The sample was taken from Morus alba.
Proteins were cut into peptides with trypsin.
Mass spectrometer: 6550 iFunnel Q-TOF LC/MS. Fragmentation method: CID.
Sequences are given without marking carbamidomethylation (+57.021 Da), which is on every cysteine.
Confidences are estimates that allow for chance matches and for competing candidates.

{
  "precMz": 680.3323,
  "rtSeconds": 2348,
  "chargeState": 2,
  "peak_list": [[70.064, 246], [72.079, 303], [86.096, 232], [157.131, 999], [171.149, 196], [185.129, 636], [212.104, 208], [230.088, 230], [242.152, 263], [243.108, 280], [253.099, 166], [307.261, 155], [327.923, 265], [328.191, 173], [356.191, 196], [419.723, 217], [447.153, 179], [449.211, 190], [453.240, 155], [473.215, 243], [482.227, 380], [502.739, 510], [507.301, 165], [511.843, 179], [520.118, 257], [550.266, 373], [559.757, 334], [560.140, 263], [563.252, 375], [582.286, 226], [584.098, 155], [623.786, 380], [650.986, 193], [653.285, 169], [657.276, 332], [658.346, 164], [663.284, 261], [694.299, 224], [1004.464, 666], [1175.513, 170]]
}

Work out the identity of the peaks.
563.252,y4
694.299,y5
1004.464,y8
502.739,y8(2+)
559.757,y9(2+)
1175.513,y10
623.786,y11(2+)
185.129,b2
242.152,b3
356.191,b4
453.240,b5
550.266,b6-NH3
157.131,a2
212.104,int(NP)
243.108,int(AGN)
70.064,imm. P
72.079,imm. V
86.096,imm. L/I

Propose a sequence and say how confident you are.
LAGNPNVMVCER
Confidence: high, 99%
Other candidates: none close